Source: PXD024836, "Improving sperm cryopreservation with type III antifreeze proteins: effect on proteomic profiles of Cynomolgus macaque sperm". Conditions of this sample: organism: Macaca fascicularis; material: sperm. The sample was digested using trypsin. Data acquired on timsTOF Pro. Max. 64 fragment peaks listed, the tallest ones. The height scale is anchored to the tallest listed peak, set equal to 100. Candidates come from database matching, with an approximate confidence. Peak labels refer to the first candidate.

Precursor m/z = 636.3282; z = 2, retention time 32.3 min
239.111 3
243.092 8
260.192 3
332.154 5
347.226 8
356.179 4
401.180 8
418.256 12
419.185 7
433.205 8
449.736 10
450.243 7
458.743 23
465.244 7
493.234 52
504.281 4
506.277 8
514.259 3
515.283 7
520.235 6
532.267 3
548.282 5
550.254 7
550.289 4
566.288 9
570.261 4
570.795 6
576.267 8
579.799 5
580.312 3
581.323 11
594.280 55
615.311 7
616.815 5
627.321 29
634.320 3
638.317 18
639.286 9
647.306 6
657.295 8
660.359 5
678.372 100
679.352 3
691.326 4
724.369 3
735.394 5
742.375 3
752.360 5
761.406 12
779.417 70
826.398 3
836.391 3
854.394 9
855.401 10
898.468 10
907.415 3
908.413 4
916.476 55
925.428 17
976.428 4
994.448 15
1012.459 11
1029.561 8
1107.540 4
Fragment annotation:
| m/z | ion |
|---|---|
| 260.19 | y(2) |
| 347.23 | y(3) |
| 418.26 | y(4) |
| 581.32 | y(5) |
| 678.37 | y(6) |
| 779.42 | y(7) |
| 916.48 | y(8) |
| 458.74 | y(8)++ |
| 1029.56 | y(9) |
| 515.28 | y(9)++ |
| 579.80 | y(10)++ |
| 243.09 | b(2) |
| 356.18 | b(3) |
| 493.23 | b(4) |
| 594.28 | b(5) |
| 691.33 | b(6) |
| 854.39 | b(7) |
| 925.43 | b(8) |
| 1012.46 | b(9) |
| 660.36 | y(6)-H2O |
| 761.41 | y(7)-H2O |
| 898.47 | y(8)-H2O |
| 449.74 | y(8)-H2O++ |
| 506.28 | y(9)-H2O++ |
| 570.80 | y(10)-H2O++ |
| 576.27 | b(5)-H2O |
| 907.42 | b(8)-H2O |
| 994.45 | b(9)-H2O |
| 1107.54 | b(10)-H2O |
| 566.29 | a(5) |
| 826.40 | a(7) |
| 627.32 | parent-H2O++ |
| 239.11 | internal-HT |
| 332.15 | internal-PYA |
| 419.19 | internal-PYAS |
| 433.21 | internal-TPYA |
| 532.27 | internal-PYASL |
| 855.40 | b(7) iso1 |
Top hit: [+42.0106]-AEIHTPYASLK (secure)
Modifications: acetylation on the N-terminus
Molecular formula: C58H90N14O18
Theoretical neutral mass: 1270.6558 Da
Precursor mass error: -10.9 ppm
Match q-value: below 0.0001
Measured neutral mass: 1270.642 Da
Stretches of unproven order: L10-K11